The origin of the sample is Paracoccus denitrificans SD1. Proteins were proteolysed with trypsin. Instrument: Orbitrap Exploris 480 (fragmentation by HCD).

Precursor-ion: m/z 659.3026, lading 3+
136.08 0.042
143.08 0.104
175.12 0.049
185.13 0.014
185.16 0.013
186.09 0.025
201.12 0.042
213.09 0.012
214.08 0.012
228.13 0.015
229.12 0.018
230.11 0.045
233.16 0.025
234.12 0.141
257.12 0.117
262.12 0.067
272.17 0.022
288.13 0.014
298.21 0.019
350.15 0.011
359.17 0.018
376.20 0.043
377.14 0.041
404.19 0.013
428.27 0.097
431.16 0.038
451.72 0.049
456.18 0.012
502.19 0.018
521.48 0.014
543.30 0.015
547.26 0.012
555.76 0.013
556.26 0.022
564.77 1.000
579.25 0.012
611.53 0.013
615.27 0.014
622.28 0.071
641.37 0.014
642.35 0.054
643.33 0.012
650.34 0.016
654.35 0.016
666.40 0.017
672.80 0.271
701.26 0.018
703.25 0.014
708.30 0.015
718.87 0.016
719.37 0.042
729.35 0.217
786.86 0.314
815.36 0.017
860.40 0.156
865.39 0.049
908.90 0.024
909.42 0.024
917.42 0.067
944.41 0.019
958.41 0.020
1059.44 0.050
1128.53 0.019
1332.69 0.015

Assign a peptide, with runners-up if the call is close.
AANFDITDPETEEDRPR, confident, 99%

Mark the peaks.
143.08 b2, 175.12 y1, 186.09 internal AN, 201.12 internal DI-28, 213.09 internal DP, 229.12 internal DI, 234.12 internal NF-28, 257.12 b3, 262.12 internal NF, 272.17 y2, 376.20 a4, 377.14 internal NFD, 404.19 b4, 428.27 y3, 451.72 y7^2+, 502.19 b5-17, 543.30 y4, 555.76 y9-18^2+, 556.26 y9-17^2+, 564.77 y9^2+, 615.27 b6-17, 622.28 y10^2+, 672.80 y11^2+, 701.26 internal PETEED, 729.35 y12^2+, 786.86 y13^2+, 860.40 y14^2+, 908.90 y15-17^2+, 917.42 y15^2+, 944.41 y16-17^2+, 1128.53 y9

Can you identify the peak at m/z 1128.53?
The peak at m/z 1128.53 is assigned to y9, which represents the last 9 residues (PETEEDRPR), charge 1+.

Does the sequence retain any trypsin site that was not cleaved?
Zero missed sites.

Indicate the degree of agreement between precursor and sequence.
The deviation from the calculated m/z of 659.3046 is -3.0 ppm.

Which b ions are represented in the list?
b2, b3 and b4.